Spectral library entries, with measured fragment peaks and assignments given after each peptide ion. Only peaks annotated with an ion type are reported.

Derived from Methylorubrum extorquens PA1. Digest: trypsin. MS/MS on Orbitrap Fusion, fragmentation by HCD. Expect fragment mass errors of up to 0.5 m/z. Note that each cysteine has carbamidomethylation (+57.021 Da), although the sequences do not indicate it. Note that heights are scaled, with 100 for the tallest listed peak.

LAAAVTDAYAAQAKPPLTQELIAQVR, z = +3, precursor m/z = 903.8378
#1 [157.11,16] (a2 or y1-H2O)
#2 [185.06,36] (b2)
#3 [256.17,41] (b3)
#4 [299.17,11] (a4)
#5 [327.20,27] (b4)
#6 [398.29,18] (a5)
#7 [426.25,14] (b5)
#8 [473.37,8] (y4)
#9 [586.43,7] (y5)
#10 [683.15,57] (y12^2)
#11 [699.55,12] (y6)
#12 [747.32,15] (y13^2)
#13 [828.56,5] (y7)
#14 [882.15,20] (y16^2)
#15 [917.88,31] (y17^2)
#16 [947.51,6] (b10)
#17 [956.66,7] (y8)
#18 [999.48,24] (y18^2)
#19 [1034.65,8] (y19^2)
#20 [1092.07,10] (y20^2)
#21 [1143.08,100] (y21^2)
#22 [1192.44,28] (y22^2)
#23 [1228.14,13] (y23^2)
#24 [1364.87,59] (y12)
#25 [1365.91,34] (y12 13C)
#26 [1492.97,6] (y13)
P(correct): 99%

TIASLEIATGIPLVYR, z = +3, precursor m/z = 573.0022
#1 [136.17,2] (immonium Y)
#2 [175.11,4] (y1)
#3 [187.10,35] (a2)
#4 [215.18,12] (b2)
#5 [286.15,2] (b3)
#6 [324.30,34] (y5^2)
#7 [338.14,2] (y2)
#8 [437.20,13] (y3)
#9 [438.25,3] (y3 13C)
#10 [550.38,9] (y4)
#11 [551.37,2] (y4 13C)
#12 [597.39,9] (b6-H2O)
#13 [615.40,8] (b6)
#14 [616.46,2] (b6 13C)
#15 [630.39,3] (y5-NH3)
#16 [647.44,100] (y5)
#17 [648.40,20] (y5 13C)
#18 [760.54,4] (y6)
#19 [817.65,8] (y7)
#20 [818.76,4] (y7 13C)
#21 [918.74,10] (y8)
#22 [919.61,2] (y8 13C)
#23 [939.53,5] (b10-H2O)
#24 [989.61,6] (y9)
P(correct): 99%